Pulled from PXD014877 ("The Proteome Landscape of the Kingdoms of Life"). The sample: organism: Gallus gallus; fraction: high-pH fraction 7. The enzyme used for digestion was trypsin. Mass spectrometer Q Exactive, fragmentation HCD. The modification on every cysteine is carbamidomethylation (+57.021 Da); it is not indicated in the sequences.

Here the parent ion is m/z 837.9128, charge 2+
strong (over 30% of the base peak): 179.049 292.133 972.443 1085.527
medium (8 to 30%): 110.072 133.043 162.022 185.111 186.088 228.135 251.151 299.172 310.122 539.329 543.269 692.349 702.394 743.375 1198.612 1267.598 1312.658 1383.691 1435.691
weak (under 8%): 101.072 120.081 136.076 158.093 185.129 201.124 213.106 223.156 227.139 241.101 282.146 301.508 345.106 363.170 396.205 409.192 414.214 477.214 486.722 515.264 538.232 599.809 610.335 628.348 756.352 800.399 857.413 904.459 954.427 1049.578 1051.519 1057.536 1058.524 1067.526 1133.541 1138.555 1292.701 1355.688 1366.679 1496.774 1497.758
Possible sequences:
- HLYTLDGGDIINALC (99%)
Calculated monoisotopic mass: 1673.8083 Da
Precursor mass error: +1.6 ppm
Cleavages seen: 13 of 14
Precursor neutral mass: 1673.811 Da
Order not fixed by the main ion series: H1-L2
Peak annotations: [(110.07, "H immonium"), (133.04, "C(cam) immonium"), (136.08, "Y immonium"), (158.09, "int. NA-CO"), (179.05, "y1"), (185.13, "int. AL"), (186.09, "int. NA"), (223.16, "a2"), (228.14, "int. IN"), (251.15, "b2"), (292.13, "y2"), (299.17, "int. INA"), (345.11, "int. DGGD"), (363.17, "y3"), (396.21, "b3-H2O"), (414.21, "b3"), (477.21, "y4"), (486.72, "b9++"), (515.26, "b4"), (543.27, "b10++"), (599.81, "b11++"), (610.34, "b5-H2O"), (628.35, "b5"), (692.35, "b13++"), (743.38, "b6"), (800.40, "b7"), (857.41, "b8"), (954.43, "b9-H2O"), (972.44, "b9"), (1057.54, "a10"), (1067.53, "b10-H2O"), (1085.53, "b10"), (1198.61, "b11"), (1312.66, "b12"), (1366.68, "b13-NH3"), (1383.69, "b13"), (1496.77, "b14")]